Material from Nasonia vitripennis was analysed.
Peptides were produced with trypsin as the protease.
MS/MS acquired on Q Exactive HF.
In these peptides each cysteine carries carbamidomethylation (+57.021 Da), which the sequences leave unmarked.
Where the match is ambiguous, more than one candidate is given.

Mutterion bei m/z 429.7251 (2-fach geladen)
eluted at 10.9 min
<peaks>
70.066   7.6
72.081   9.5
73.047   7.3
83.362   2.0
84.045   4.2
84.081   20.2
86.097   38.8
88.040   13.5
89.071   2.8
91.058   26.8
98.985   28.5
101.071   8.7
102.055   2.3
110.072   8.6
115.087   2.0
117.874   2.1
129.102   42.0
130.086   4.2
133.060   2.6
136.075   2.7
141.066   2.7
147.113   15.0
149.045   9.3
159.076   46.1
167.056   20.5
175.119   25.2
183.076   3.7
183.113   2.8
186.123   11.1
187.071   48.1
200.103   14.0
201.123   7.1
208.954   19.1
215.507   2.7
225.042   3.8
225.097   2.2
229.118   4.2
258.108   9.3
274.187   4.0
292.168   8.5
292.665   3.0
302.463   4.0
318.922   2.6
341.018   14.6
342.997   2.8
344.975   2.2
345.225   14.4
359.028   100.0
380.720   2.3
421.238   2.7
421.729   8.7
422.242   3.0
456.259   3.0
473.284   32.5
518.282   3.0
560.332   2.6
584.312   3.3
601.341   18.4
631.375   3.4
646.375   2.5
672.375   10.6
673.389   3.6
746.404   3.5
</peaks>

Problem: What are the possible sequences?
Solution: DAAQQAVR
Est. probability: 0.99

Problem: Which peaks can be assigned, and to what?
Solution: 187.071 is b(2); 159.076 is a(2); 473.284 is y(4); 175.119 is y(1); 601.341 is y(5); 345.225 is y(3); 88.040 is a(1); 672.375 is y(6); 72.081 is imm V; 258.108 is b(3); 101.071 is imm Q; 84.045 is imm Q-NH3; 274.187 is y(2); 584.312 is y(5)-NH3; 456.259 is y(4)-NH3; 292.665 is y(5)-NH3 2+

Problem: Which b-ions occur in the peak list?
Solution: b2 and b3.